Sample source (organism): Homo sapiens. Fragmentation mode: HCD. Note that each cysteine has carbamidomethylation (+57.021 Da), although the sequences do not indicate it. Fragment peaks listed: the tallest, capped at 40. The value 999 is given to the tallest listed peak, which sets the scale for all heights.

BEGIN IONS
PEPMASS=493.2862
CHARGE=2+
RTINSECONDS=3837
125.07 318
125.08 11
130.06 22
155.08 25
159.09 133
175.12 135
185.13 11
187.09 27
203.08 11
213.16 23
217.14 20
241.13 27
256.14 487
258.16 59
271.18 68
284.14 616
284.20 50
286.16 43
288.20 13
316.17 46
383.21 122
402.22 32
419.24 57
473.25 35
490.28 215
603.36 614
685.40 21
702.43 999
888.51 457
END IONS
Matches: {"PWVLAMIR": "99%"}
Molecular formula: C47H76N12O9S
Precursor error: -0.0 ppm
Bond coverage: 7 of 7
Protein: Glutathione S-transferase theta-1 (GSTT1, P30711)
Protein positions: 233-240
Taxon: Homo sapiens
Measured neutral mass: 984.558 Da
Annotation:
imm. W	159.09
y1+	175.12
int. LA	185.13
int. AM	203.08
int. VL	213.16
a2+	256.14
int. WV-CO	258.16
y2-NH3+	271.18
b2+	284.14
int. VLA	284.20
int. WV	286.16
y2+	288.20
int. LAM	316.17
b3+	383.21
y3-NH3+	402.22
y3+	419.24
y4-NH3+	473.25
y4+	490.28
y5+	603.36
y6-NH3+	685.40
y6+	702.43
y7+	888.51